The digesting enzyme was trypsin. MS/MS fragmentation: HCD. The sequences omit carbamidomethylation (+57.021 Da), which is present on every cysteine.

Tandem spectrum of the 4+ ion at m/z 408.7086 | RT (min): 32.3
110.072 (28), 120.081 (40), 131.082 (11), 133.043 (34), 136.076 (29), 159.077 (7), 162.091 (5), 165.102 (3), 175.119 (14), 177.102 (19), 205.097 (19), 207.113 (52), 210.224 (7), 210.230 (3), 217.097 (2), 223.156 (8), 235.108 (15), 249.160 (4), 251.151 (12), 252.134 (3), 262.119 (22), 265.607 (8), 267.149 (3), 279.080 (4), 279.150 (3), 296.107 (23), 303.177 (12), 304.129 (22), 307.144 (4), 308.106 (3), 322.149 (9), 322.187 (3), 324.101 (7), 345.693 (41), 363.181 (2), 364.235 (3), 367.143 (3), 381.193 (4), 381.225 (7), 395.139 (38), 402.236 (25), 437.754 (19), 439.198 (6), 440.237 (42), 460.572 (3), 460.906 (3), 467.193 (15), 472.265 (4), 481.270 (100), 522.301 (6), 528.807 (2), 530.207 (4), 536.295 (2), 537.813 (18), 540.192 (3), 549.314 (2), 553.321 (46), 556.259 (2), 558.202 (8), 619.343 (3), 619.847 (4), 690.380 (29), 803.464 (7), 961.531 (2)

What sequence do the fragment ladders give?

With a charge of 4+, the precursor at m/z 408.7086 amounts to 1630.805 Da as a neutral molecule.

y ions: C-terminus first, starting mass water plus a proton (19.018):
y1 175.119: +156.101 = R
y2 303.177: +128.058 = Q
y3 440.237: +137.060 = H
y4 553.321: +113.084 = L/I
y5 690.380: +137.059 = H
y6 803.464: +113.084 = L/I
y8 961.531: +158.067 = a gap that could be A + S, or G + T
The last y ion falls 670.28 short of MH+, which corresponds to an unread stretch

Here is the b series, read from the N-terminus and starting from a proton (1.007):
b2 235.108: +234.101 = a gap that could be A + Y, or F + S, or H + P
b3 395.139: +160.031 = C(+57.02)
b4 558.202: +163.063 = Y

b 558.202 plus y 961.531 differs from the neutral mass plus two protons by 113.09 = L/I

What the steps support is {234.101}CYL{158.067}LHLHQR; they leave the rest open. L is written for L/I.

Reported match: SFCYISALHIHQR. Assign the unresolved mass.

The gap of 234.101 is SF, calculated 234.100.
The gap of 158.067 is SA, calculated 158.069.
Total: 1630.804 Da calculated, 1630.805 Da from the precursor.

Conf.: 0.99
Annotated peaks: 175.119 -> y1, 303.177 -> y2, 440.237 -> y3, 553.321 -> y4, 690.380 -> y5, 345.693 -> y5^2+, 803.464 -> y6, 402.236 -> y6^2+, 437.754 -> y7^2+, 961.531 -> y8, 481.270 -> y8^2+, 537.813 -> y9^2+, 619.343 -> y10^2+, 235.108 -> b2, 395.139 -> b3, 558.202 -> b4, 536.295 -> y4-17, 472.265 -> y8-18^2+, 528.807 -> y9-18^2+, 217.097 -> b2-18, 540.192 -> b4-18, 207.113 -> a2, 367.143 -> a3, 530.207 -> a4, 131.082 -> internal SA-28, 159.077 -> internal SA, 223.156 -> internal LH-28, 251.151 -> internal LH, 296.107 -> internal CY-28, 308.106 -> internal FC, 322.187 -> internal ALH, 324.101 -> internal CY, 364.235 -> internal LHI, 110.072 -> H immonium, 120.081 -> F immonium, 133.043 -> C(cam) immonium, 136.076 -> Y immonium, 619.847 -> y10^2+ M+1